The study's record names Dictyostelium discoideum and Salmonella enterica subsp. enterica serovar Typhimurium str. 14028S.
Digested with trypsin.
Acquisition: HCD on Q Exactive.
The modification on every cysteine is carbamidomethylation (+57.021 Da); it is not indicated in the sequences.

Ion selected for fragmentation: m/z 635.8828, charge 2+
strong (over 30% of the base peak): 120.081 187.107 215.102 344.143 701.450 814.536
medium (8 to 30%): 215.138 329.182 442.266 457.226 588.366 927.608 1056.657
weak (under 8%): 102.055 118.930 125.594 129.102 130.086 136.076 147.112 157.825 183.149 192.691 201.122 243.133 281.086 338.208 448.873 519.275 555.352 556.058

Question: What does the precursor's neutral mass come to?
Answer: It is 1269.751 Da, since (m/z − 1.00728) × 2 gives that value.

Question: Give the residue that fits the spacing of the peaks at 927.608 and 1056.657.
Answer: Taking the difference yields 129.049, in agreement with glutamate (E), residue mass 129.043.

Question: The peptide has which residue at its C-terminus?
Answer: Residue: lysine (K).

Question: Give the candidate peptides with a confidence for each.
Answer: DVEILLTNLLK (very high)

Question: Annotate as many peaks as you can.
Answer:
- 187.107: a2
- 215.102: b2
- 344.143: b3
- 814.536: y7
- 701.450: y6
- 588.366: y5
- 927.608: y8
- 215.138: LT internal
- 1056.657: y9
- 442.266: LLTN internal
- 457.226: b4
- 147.112: y1
- 102.055: Imm-E
- 129.102: y1-H2O
- 130.086: y1-NH3
- 243.133: EI internal

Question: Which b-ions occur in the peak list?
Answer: b2, b3 and b4.

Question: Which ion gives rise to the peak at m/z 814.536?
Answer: The ion y7 gives the peak at m/z 814.536; it corresponds to the last 7 residues (LLTNLLK), charge 1+.

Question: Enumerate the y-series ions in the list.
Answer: y1, y5, y6, y7, y8 and y9.

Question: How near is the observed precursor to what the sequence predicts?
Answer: Using the theoretical m/z of 635.8845, one obtains an error of -2.6 ppm.